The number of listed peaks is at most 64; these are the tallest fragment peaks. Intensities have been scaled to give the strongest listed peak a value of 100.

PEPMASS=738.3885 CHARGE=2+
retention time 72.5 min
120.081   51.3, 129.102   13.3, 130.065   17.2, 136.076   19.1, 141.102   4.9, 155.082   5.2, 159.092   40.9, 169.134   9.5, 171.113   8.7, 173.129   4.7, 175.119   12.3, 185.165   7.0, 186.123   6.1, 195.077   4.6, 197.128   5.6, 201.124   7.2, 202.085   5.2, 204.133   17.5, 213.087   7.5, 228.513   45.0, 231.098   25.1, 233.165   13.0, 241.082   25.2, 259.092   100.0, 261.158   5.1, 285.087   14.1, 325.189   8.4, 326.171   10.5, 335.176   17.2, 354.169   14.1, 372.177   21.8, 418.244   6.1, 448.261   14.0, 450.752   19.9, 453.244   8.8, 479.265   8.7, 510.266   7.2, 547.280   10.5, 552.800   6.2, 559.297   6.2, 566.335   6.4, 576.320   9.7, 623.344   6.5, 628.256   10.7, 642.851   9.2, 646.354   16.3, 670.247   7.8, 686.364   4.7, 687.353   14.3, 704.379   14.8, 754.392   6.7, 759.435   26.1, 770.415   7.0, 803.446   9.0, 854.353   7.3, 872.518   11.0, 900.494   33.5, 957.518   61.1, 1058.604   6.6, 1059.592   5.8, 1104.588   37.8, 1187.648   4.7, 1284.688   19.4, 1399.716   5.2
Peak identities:
259.092,b2
957.518,y8
120.081,imm(F)
1104.588,y9
900.494,y7
241.082,b2-H2O
231.098,a2
372.177,b3
450.752,y7^2+
204.133,y1
335.176,y2
704.379,y5
687.353,y5-NH3
354.169,b3-H2O
448.261,y3
233.165,internal-IF-CO
576.320,y4
169.134,internal-PV-CO
803.446,y6
453.244,internal-PVQQ
479.265,y8^2+
325.189,internal-PVQ
566.335,internal-PVQQI
559.297,y4-NH3
552.800,y9^2+
186.123,y1-H2O
197.128,internal-PV
155.082,internal-GP
261.158,internal-IF
Putative peptide: EEIFGPVQQIMK(cam) 30% or EEIFGPVQQIM(cam)K 10%

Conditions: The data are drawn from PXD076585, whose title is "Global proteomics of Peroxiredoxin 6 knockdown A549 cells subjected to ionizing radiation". Organism of origin: Homo sapiens. Recorded for this sample: strain: A549; material: cells. Digestion protease: trypsin. Precursors were fragmented using HCD; instrument: Orbitrap Exploris 480.